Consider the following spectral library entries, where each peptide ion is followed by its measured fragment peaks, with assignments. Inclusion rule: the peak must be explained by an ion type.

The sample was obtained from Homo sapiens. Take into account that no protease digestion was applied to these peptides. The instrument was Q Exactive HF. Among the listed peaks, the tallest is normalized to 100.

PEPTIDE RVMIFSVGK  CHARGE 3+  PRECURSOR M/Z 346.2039
72.0811 21 imm. V
74.0602 4 y1^2
84.0811 31 imm. K-17
86.0967 100 imm. L/I
104.0530 19 imm. M
120.0806 99 b2-17^2
129.1020 34 y1-18
130.0860 6 y1-17
147.1120 13 y1
157.0964 3 internal VG
186.1230 9 y2-18
187.1074 6 y2-17
204.1335 42 y2
207.1123 4 internal FS-28
228.1814 5 a2
235.1071 3 internal FS
256.1754 20 b2
303.2010 12 y3
359.2198 12 a3
387.2156 43 b3
390.2335 25 y4
472.3051 24 a4
500.3004 28 b4
519.2902 3 y5-18
537.3016 13 y5
Conf.: 99%

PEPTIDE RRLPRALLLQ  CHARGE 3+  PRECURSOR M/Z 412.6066
86.0967 70 imm. L/I
101.0711 17 imm. Q
130.0497 72 y1-17
147.0760 100 y1
157.1085 5 b2^2
213.6505 2 b3^2
243.1340 3 y2-17
260.1588 10 y2
340.2264 2 b5^2
375.7428 3 b6^2
406.6008 6 p-18^3
406.9312 39 p-17^3
423.2843 2 b7-18^2
423.7734 17 b7-17^2
432.2872 19 b7^2
480.3159 54 b8-17^2
488.8291 98 b8^2
536.8575 36 b9-17^2
545.3710 61 b9^2
Conf.: 95%